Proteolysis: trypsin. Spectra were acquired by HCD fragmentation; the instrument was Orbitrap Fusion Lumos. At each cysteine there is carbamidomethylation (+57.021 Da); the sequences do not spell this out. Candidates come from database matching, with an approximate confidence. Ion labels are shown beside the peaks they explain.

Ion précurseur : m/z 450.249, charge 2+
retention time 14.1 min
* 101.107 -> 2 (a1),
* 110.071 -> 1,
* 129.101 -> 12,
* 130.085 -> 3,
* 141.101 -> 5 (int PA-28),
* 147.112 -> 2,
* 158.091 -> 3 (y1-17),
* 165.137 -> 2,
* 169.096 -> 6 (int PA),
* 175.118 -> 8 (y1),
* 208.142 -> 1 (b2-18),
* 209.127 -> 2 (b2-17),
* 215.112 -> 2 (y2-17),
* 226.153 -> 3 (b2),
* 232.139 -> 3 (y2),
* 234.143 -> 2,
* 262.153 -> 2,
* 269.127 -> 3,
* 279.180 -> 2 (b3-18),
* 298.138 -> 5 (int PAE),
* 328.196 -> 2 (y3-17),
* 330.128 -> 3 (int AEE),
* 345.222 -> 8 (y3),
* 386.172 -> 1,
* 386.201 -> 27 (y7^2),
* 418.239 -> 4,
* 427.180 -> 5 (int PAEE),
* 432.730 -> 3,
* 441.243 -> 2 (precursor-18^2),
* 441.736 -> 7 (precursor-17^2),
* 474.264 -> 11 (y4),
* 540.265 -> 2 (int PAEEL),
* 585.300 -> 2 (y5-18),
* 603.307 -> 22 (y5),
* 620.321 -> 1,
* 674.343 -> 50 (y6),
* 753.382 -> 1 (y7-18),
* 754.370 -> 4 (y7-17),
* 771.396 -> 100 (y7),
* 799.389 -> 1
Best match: KPAEELGR
Conf.: confident, 99%
Could also be: -
Modifications: none | Matched intensity: 88% | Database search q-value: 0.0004 | Order taken from the database: none